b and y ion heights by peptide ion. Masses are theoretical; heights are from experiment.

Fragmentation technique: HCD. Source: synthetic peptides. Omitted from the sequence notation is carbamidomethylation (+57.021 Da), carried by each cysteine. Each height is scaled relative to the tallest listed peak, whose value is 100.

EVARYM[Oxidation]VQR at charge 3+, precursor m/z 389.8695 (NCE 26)
BEGIN PEAKS
175.119: 6.2 <y(1)+>
201.627: 0.9 <y(3)++>
229.118: 1.2 <b(2)+>
275.144: 0.7 <y(4)++>
303.178: 17.0 <y(2)+>
356.676: 2.9 <y(5)++>
402.246: 31.6 <y(3)+>
434.727: 40.2 <y(6)++>
470.245: 100.0 <y(7)++>
519.779: 6.7 <y(8)++>
549.281: 5.2 <y(4)+>
712.345: 7.3 <y(5)+>
766.355: 0.3 <b(6)+>
END PEAKS

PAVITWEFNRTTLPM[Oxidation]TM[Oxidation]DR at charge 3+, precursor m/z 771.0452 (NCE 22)
BEGIN PEAKS
169.097: 73.5 <b(2)+>
175.119: 7.8 <y(1)+>
268.166: 100.0 <b(3)+>
381.250: 51.8 <b(4)+>
391.662: 30.5 <y(6)++>
448.204: 5.9 <y(7)++>
482.297: 23.6 <b(5)+>
607.819: 6.2 <b(10)++>
627.302: 3.7 <y(10)++>
658.343: 6.0 <b(11)++>
668.377: 7.1 <b(6)+>
684.324: 8.6 <y(11)++>
708.867: 18.4 <b(12)++>
757.858: 28.2 <y(12)++>
782.317: 53.6 <y(6)+>
797.419: 8.4 <b(7)+>
822.379: 33.5 <y(13)++>
895.401: 8.3 <y(7)+>
915.419: 52.4 <y(14)++>
965.943: 99.4 <y(15)++>
996.449: 3.5 <y(8)+>
1022.485: 70.4 <y(16)++>
1072.019: 45.8 <y(17)++>
1107.538: 17.4 <y(18)++>
1529.811: 4.8 <b(13)+>
END PEAKS

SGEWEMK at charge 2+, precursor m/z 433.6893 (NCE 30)
BEGIN PEAKS
145.061: 72.6 <b(2)+>
147.113: 57.3 <y(1)+>
274.103: 18.4 <b(3)+>
278.153: 100.0 <y(2)+>
407.196: 24.3 <y(3)+>
460.183: 3.0 <b(4)+>
593.275: 93.4 <y(4)+>
722.318: 46.8 <y(5)+>
779.339: 81.2 <y(6)+>
END PEAKS

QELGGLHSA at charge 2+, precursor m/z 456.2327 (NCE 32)
BEGIN PEAKS
177.087: 16.6 <y(2)+>
258.108: 17.6 <b(2)+>
271.140: 8.4 <y(6)++>
314.146: 43.4 <y(3)+>
327.682: 10.1 <y(7)++>
427.230: 11.3 <y(4)+>
484.251: 10.2 <y(5)+>
541.273: 100.0 <y(6)+>
654.357: 40.5 <y(7)+>
END PEAKS

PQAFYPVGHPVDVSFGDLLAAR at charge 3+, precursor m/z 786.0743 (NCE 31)
BEGIN PEAKS
175.119: 22.5 <y(1)+>
226.119: 100.0 <b(2)+>
246.156: 7.3 <y(2)+>
297.156: 58.9 <b(3)+>
444.224: 21.4 <b(4)+>
499.248: 17.6 <b(9)++>
543.361: 19.9 <y(5)+>
597.309: 6.6 <b(11)++>
607.287: 11.4 <b(5)+>
654.822: 11.7 <b(12)++>
658.388: 8.1 <y(6)+>
680.367: 34.0 <y(13)++>
704.356: 6.4 <b(13)++>
715.410: 21.8 <y(7)+>
748.896: 13.3 <y(14)++>
803.409: 8.5 <b(7)+>
860.430: 10.8 <b(8)+>
862.478: 15.4 <y(8)+>
875.468: 71.6 <y(17)++>
949.510: 27.5 <y(9)+>
956.999: 38.3 <y(18)++>
997.489: 14.5 <b(9)+>
1030.534: 24.6 <y(19)++>
1048.579: 24.4 <y(10)+>
1066.052: 47.1 <y(20)++>
1130.081: 10.0 <y(21)++>
1163.605: 19.5 <y(11)+>
1262.674: 8.3 <y(12)+>
1359.727: 66.4 <y(13)+>
END PEAKS

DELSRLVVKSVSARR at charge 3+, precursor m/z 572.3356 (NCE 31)
BEGIN PEAKS
175.119: 100.0 <y(1)+>
245.077: 38.5 <b(2)+>
245.148: 3.7 <y(4)++>
294.682: 9.7 <y(5)++>
331.220: 4.2 <y(2)+>
338.198: 27.4 <y(6)++>
358.161: 4.7 <b(3)+>
402.246: 31.0 <y(7)++>
451.780: 11.5 <y(8)++>
489.289: 45.1 <y(4)+>
501.314: 10.2 <y(9)++>
557.856: 23.5 <y(10)++>
564.325: 31.2 <b(10)++>
588.358: 20.4 <y(5)+>
613.859: 6.9 <b(11)++>
675.390: 46.2 <y(6)+>
714.378: 14.5 <b(6)+>
770.944: 73.8 <b(14)++>
803.485: 7.5 <y(7)+>
813.446: 38.4 <b(7)+>
912.515: 46.4 <b(8)+>
1040.610: 12.3 <b(9)+>
END PEAKS

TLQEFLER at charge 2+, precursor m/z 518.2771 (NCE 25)
BEGIN PEAKS
175.119: 6.3 <y(1)+>
215.139: 42.9 <b(2)+>
282.661: 3.6 <y(4)++>
304.162: 13.4 <y(2)+>
343.198: 9.3 <b(3)+>
411.211: 35.0 <y(6)++>
417.246: 12.6 <y(3)+>
467.753: 8.3 <y(7)++>
472.240: 4.5 <b(4)+>
564.314: 23.9 <y(4)+>
619.309: 1.4 <b(5)+>
693.357: 46.0 <y(5)+>
732.393: 0.9 <b(6)+>
821.415: 100.0 <y(6)+>
861.435: 0.3 <b(7)+>
934.499: 1.7 <y(7)+>
END PEAKS

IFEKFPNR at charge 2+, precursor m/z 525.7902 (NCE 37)
BEGIN PEAKS
175.119: 25.1 <y(1)+>
261.160: 27.7 <b(2)+>
267.145: 1.0 <y(4)++>
289.162: 3.7 <y(2)+>
331.193: 15.2 <y(5)++>
386.215: 87.5 <y(3)+>
390.202: 3.0 <b(3)+>
395.714: 4.9 <y(6)++>
469.248: 26.8 <y(7)++>
518.297: 0.6 <b(4)+>
533.283: 100.0 <y(4)+>
661.378: 83.1 <y(5)+>
665.366: 4.0 <b(5)+>
790.421: 96.3 <y(6)+>
937.489: 32.9 <y(7)+>
END PEAKS

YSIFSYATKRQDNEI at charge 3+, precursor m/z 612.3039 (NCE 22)
BEGIN PEAKS
132.102: 4.4 <y(1)+>
251.103: 28.3 <b(2)+>
364.187: 3.2 <b(3)+>
375.187: 2.1 <y(3)+>
537.781: 2.2 <y(9)++>
619.312: 4.3 <y(10)++>
662.828: 24.4 <y(11)++>
730.862: 2.2 <b(12)++>
736.362: 77.9 <y(12)++>
792.904: 100.0 <y(13)++>
836.420: 75.6 <y(14)++>
852.405: 14.1 <b(14)++>
END PEAKS